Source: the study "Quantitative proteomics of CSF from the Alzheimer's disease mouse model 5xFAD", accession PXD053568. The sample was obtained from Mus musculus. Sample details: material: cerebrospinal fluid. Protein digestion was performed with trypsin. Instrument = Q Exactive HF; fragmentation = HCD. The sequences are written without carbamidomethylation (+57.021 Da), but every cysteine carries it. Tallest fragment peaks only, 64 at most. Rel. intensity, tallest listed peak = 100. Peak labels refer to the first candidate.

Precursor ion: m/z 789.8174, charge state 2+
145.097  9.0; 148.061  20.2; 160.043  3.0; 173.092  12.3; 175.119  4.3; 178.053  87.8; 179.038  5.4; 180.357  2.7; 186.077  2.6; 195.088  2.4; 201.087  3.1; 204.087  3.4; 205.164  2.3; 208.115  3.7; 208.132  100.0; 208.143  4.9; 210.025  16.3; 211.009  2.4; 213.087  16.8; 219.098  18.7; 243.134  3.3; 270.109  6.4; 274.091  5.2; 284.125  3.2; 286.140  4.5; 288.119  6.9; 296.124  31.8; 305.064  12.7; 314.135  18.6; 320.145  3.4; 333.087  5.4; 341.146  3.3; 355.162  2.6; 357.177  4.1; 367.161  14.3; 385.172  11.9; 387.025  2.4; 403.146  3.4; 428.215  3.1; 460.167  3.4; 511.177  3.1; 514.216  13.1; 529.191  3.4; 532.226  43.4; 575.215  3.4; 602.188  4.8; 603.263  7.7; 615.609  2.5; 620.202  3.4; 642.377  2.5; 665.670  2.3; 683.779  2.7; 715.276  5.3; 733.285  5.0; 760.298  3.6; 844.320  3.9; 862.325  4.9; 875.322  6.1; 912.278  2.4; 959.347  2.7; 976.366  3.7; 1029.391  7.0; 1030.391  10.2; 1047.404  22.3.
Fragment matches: 145.097: a2, 148.061: y1, 173.092: b2, 201.087: y2-H2O, 219.098: y2, 270.109: b3-H2O, 284.125: internal-APD, 288.119: b3, 296.124: internal-PDT-H2O, 314.135: internal-PDT, 320.145: y3, 333.087: internal-DGC, 357.177: internal-LEN, 385.172: internal-APDT, 403.146: b4, 428.215: internal-LENA, 460.167: b5, 514.216: y5-H2O, 532.226: y5, 602.188: b6-H2O, 603.263: y6, 620.202: b6, 715.276: b7-H2O, 733.285: b7, 844.320: b8-H2O, 862.325: b8, 959.347: b9-NH3, 976.366: b9, 1029.391: b10-H2O, 1047.404: b10
Match: TADDGCLENAPDTAE
Match confidence: 99%
Not ruled out: none in contention
Formula: C61H95N17O30S
Mass error: +3.2 ppm
Bond coverage: 12 of 14
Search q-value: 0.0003
Measured neutral mass: 1577.620 Da
Peptide ends: one end was not made by the enzyme